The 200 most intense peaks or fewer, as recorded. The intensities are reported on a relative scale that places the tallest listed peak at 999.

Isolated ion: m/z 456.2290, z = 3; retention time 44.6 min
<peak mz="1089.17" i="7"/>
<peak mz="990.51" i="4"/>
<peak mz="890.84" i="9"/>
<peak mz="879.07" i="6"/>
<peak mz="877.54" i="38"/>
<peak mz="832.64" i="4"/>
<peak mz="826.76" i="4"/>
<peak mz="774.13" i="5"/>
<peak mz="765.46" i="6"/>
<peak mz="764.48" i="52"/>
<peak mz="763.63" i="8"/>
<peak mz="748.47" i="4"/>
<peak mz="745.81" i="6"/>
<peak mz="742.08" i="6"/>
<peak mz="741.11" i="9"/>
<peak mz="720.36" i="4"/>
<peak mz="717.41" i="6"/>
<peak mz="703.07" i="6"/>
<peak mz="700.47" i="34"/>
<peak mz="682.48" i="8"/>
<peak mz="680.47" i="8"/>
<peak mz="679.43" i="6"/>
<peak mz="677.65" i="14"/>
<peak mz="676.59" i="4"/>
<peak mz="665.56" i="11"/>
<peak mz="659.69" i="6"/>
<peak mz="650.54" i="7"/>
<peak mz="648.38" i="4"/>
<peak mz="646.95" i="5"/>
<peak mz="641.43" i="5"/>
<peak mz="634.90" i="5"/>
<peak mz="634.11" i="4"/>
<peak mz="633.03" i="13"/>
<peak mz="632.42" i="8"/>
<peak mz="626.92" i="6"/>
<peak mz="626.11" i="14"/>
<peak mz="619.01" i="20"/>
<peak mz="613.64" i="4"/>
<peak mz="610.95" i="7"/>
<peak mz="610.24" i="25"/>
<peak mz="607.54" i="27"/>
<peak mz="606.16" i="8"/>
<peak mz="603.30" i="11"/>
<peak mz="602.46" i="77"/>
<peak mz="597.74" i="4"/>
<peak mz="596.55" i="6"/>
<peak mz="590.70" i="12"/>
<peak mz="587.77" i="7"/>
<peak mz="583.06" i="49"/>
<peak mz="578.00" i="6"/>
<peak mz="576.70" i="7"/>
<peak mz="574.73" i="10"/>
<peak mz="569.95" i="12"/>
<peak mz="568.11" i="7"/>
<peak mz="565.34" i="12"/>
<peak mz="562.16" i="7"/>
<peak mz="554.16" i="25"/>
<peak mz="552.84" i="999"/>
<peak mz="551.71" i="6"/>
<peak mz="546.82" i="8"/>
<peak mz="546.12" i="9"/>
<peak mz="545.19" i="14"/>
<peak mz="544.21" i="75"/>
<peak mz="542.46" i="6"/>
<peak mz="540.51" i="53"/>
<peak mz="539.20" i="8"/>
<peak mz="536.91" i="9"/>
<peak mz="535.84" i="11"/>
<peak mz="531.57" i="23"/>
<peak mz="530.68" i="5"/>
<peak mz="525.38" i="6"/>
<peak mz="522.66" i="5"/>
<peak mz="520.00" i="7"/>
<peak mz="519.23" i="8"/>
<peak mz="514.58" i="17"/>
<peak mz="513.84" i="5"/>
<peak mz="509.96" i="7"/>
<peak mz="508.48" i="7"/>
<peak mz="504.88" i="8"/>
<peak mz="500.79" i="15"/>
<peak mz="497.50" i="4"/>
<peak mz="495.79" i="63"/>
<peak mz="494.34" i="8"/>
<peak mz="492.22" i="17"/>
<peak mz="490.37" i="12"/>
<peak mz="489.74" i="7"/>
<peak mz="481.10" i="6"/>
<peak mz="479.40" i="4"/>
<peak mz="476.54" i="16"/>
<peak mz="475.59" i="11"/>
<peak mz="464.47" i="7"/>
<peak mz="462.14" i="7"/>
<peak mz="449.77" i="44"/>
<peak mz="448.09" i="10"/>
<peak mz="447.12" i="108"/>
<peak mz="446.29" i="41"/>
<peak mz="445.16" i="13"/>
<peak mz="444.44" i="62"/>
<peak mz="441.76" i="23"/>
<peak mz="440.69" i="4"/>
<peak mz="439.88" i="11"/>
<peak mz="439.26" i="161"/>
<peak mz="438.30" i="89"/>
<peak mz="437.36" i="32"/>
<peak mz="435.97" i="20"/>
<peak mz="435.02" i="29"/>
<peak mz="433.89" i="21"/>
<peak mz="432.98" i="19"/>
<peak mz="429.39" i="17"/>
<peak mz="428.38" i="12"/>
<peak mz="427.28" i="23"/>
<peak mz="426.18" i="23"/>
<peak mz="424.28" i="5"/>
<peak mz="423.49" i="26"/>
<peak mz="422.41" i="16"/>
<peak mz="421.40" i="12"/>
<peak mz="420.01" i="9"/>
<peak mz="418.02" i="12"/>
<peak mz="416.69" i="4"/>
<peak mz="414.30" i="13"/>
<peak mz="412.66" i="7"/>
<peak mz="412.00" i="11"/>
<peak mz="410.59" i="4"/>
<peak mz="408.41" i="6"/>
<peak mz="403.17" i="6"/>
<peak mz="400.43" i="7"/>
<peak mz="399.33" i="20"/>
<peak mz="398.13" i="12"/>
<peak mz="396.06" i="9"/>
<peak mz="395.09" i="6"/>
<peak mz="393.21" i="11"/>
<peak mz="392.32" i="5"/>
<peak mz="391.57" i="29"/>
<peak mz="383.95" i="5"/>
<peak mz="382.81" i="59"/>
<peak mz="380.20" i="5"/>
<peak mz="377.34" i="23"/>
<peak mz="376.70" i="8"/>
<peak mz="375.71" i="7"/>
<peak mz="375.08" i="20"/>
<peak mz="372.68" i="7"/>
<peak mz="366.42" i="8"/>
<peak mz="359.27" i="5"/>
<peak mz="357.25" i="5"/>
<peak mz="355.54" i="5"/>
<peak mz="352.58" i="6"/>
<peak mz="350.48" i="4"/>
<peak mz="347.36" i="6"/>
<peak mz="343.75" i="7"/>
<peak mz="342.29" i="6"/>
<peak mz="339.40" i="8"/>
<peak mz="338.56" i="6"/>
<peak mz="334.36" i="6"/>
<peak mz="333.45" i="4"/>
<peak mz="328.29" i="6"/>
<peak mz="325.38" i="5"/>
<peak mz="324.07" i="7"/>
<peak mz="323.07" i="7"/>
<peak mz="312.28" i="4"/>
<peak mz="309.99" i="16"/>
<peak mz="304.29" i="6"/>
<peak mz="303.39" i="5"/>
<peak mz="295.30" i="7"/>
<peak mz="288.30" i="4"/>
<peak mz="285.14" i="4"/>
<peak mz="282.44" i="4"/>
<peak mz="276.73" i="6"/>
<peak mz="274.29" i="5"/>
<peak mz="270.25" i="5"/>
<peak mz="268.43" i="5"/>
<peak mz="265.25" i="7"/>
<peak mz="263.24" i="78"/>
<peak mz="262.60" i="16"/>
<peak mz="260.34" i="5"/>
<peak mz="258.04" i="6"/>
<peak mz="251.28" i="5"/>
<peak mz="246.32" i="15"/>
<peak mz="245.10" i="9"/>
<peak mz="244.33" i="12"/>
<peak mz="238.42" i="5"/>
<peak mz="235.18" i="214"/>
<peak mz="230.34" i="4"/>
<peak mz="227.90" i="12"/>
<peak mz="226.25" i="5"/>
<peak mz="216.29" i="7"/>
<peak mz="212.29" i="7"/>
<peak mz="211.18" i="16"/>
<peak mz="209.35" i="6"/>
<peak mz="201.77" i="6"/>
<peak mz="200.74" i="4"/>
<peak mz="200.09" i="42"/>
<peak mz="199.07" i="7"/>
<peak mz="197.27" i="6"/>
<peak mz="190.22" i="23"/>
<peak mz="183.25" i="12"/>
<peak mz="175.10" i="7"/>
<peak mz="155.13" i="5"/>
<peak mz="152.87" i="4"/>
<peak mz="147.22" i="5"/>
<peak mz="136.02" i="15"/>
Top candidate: YVNILSYDHSR
Confidence: 0.99
PTMs: none
Explained intensity: 45%
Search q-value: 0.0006
Explained peaks:
764.48,y_6
382.81,y_6(2+)
877.54,y_7
439.26,y_7(2+)
495.79,y_8(2+)
552.84,y_9(2+)
602.46,y_10(2+)
263.24,b_2
377.34,b_3
427.28,b_7(2+)
235.18,a_2
765.46,y_6 13C

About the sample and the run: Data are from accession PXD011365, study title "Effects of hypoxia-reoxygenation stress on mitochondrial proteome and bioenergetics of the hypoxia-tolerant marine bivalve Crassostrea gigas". The sample material stems from Magallana gigas. Experimental condition: material: gill mitochondria. Proteins were digested with trypsin. Method used for fragmentation: CID. The fragment scans are low resolution (about ±0.5 m/z).